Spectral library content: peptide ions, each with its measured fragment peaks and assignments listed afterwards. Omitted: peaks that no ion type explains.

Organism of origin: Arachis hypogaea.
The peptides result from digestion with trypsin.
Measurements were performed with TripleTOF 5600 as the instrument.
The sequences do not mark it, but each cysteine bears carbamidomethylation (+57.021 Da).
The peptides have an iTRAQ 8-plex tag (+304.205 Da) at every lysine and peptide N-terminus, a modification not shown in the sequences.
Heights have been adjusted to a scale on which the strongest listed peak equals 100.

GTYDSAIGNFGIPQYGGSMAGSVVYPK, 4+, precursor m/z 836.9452
136.077 18 imm. Y
305.212 10 intact tag
362.228 5 b1
389.181 10 int(PQY)
451.313 32 y1
463.285 6 b2
548.366 100 y2
626.339 6 b3
711.428 31 y3
741.377 20 b4
810.393 10 b5-18
810.499 28 y4
828.395 11 b5
871.439 5 a6
881.434 12 b6-18
899.436 52 b6
922.974 12 y15^2
1012.524 6 b7
1053.635 6 y7
1069.555 8 b8
1183.611 9 b9
1330.642 28 b10
1370.648 8 b11-17
1387.697 14 b11
Estimated probability: 99%

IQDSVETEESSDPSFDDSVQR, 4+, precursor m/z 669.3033
157.098 12 int(PS-28)
167.082 14 int(PS-18)
175.120 37 y1
185.094 23 int(PS)
213.089 21 int(DP)
259.094 23 int(EE)
286.154 17 y2-17
305.213 34 intact tag
418.297 100 b1
489.274 76 y4
546.353 34 b2
604.305 58 y5
661.387 36 b3
719.336 75 y6
730.405 46 b4-18
748.411 53 b4
829.474 18 b5-18
847.484 18 b5
953.427 49 y8
976.522 21 b6
1032.483 12 y9-18
1050.479 12 y9
1051.480 14 y9 13C
Estimated probability: 99%

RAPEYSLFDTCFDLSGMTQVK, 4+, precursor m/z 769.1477
136.077 21 imm. Y
305.212 18 intact tag
423.132 18 int(CFD)
451.313 100 y1
550.393 33 y2
634.854 18 b8^2
660.437 11 y3-18
733.882 17 b10-18^2
967.562 17 y6
990.545 11 b6-18
991.530 14 b6-17
1008.555 29 b6
1054.577 24 y7
1074.006 13 b16-17^2
1103.605 18 b7-18
1121.638 31 b7
1383.712 94 b9
1484.755 31 b10
1644.804 22 b11
Estimated probability: 99%

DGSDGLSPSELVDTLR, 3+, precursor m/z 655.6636
175.121 70 y1
389.247 43 y3
420.244 55 b1
477.260 45 b2
603.338 27 y5
679.309 57 b4
736.348 100 b5
845.477 36 y7
849.434 69 b6
932.501 36 y8
1029.543 50 y9
Estimated probability: 99%

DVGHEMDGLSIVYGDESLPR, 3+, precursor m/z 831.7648
110.071 62 imm. H
136.078 100 imm. Y
175.118 48 y1
255.148 43 y2-17
305.214 59 intact tag
357.199 46 b4^2
420.245 61 b1
472.297 41 y4
519.313 27 b2
573.272 34 b8^2
601.326 42 y5
773.388 27 y7
842.434 73 b5
936.455 59 y8
1035.536 27 y9
1131.600 43 y10-17
1235.637 39 y11
1327.612 50 b10-18
Estimated probability: 99%

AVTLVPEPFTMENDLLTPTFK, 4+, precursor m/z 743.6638
346.177 36 int(PFT)
376.253 100 b1
398.745 17 y4^2
451.313 41 y1
475.319 61 b2
548.371 13 a3
558.361 92 b3-18
576.368 57 b3
598.388 24 y2
671.435 20 b4-18
689.451 95 b4
699.435 16 y3
788.522 49 b5
796.479 37 y4
897.531 12 y5
Estimated probability: 99%